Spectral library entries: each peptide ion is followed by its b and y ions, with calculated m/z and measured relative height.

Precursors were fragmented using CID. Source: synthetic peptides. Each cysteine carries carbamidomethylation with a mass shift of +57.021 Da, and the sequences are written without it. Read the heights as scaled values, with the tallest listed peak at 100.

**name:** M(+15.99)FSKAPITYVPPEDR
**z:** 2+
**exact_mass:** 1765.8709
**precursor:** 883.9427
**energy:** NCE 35
mz 1619.843 abund 1 y14
mz 1592.766 abund 10 b14
mz 1477.740 abund 2 b13
mz 1472.774 abund 2 y13
mz 1385.742 abund 3 y12
mz 1348.697 abund 1 b12
mz 1257.647 abund 31 y11
mz 1251.644 abund 1 b11
mz 1186.610 abund 100 y10
mz 1154.591 abund 45 b10
mz 1089.557 abund 4 y9
mz 1055.523 abund 8 b9
mz 976.473 abund 16 y8
mz 892.460 abund 1 b8
mz 875.426 abund 27 y7
mz 810.425 abund 4 y14++
mz 791.412 abund 5 b7
mz 736.891 abund 8 y13++
mz 712.362 abund 16 y6
mz 693.375 abund 6 y12++
mz 678.328 abund 3 b6
mz 629.327 abund 2 y11++
mz 626.326 abund 1 b11++
mz 613.294 abund 91 y5
mz 581.275 abund 18 b5
mz 545.282 abund 2 y9++
mz 528.265 abund 1 b9++
mz 516.241 abund 4 y4
mz 510.238 abund 7 b4
mz 438.217 abund 1 y7++
mz 419.188 abund 1 y3
mz 396.210 abund 1 b7++
mz 382.143 abund 6 b3
mz 295.111 abund 8 b2
mz 290.146 abund 3 y2

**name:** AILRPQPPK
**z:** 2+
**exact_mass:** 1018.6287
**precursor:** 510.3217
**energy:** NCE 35
mz 948.599 abund 1 y8
mz 873.531 abund 9 b8
mz 835.515 abund 11 y7
mz 776.478 abund 10 b7
mz 722.431 abund 4 y6
mz 679.425 abund 100 b6
mz 566.330 abund 10 y5
mz 551.366 abund 4 b5
mz 474.803 abund 6 y8++
mz 469.277 abund 2 y4
mz 454.314 abund 16 b4
mz 437.269 abund 10 b8++
mz 418.261 abund 13 y7++
mz 388.742 abund 16 b7++
mz 361.719 abund 2 y6++
mz 341.218 abund 60 y3
mz 340.216 abund 7 b6++
mz 298.213 abund 1 b3
mz 276.187 abund 1 b5++
mz 244.166 abund 13 y2
mz 235.142 abund 1 y4++
mz 185.128 abund 4 b2
mz 147.113 abund 2 y1

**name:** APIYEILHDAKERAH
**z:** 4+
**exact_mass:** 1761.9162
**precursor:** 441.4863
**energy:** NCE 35
mz 1123.578 abund 1 b10
mz 963.476 abund 1 y8
mz 826.417 abund 1 y7
mz 804.431 abund 1 b14++
mz 800.455 abund 1 b7
mz 797.920 abund 1 y13++
mz 741.378 abund 5 y12++
mz 711.390 abund 1 y6
mz 690.862 abund 1 b12++
mz 687.371 abund 2 b6
mz 659.847 abund 11 y11++
mz 640.353 abund 2 y5
mz 595.325 abund 10 y10++
mz 574.287 abund 3 b5
mz 564.634 abund 17 y14+++
mz 562.293 abund 12 b10++
mz 538.783 abund 4 y9++
mz 536.623 abund 7 b14+++
mz 532.283 abund 100 y13+++
mz 526.774 abund 12 b9++
mz 512.944 abund 4 b13+++
mz 512.258 abund 3 y4
mz 494.588 abund 28 y12+++
mz 482.241 abund 10 y8++
mz 469.261 abund 3 b8++
mz 460.910 abund 1 b12+++
mz 445.245 abund 1 b4
mz 417.896 abund 6 b11+++
mz 397.219 abund 15 y10+++
mz 383.215 abund 8 y3
mz 359.525 abund 3 y9+++
mz 356.198 abund 34 y6++
mz 321.830 abund 4 y8+++
mz 320.680 abund 1 y5++
mz 282.181 abund 2 b3
mz 276.144 abund 1 y7+++
mz 256.632 abund 2 y4++
mz 237.801 abund 1 y6+++
mz 227.114 abund 2 y2
mz 214.122 abund 1 y5+++
mz 192.111 abund 1 y3++
mz 171.424 abund 1 y4+++
mz 169.097 abund 4 b2
mz 156.077 abund 4 y1

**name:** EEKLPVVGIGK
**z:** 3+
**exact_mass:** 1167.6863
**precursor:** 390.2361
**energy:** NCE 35
mz 696.393 abund 2 b6
mz 669.429 abund 1 y7
mz 597.324 abund 1 b5
mz 572.377 abund 4 y6
mz 520.329 abund 1 y10++
mz 511.798 abund 1 b10++
mz 500.271 abund 4 b4
mz 483.287 abund 4 b9++
mz 473.308 abund 88 y5
mz 455.808 abund 2 y9++
mz 426.745 abund 1 b8++
mz 398.234 abund 1 b7++
mz 374.240 abund 100 y4
mz 348.700 abund 6 b6++
mz 335.218 abund 15 y7++
mz 317.218 abund 10 y3
mz 299.166 abund 1 b5++
mz 286.692 abund 1 y6++
mz 259.092 abund 1 b2
mz 250.639 abund 1 b4++
mz 237.158 abund 56 y5++
mz 204.134 abund 5 y2
mz 187.624 abund 4 y4++
mz 159.113 abund 1 y3++
mz 147.113 abund 1 y1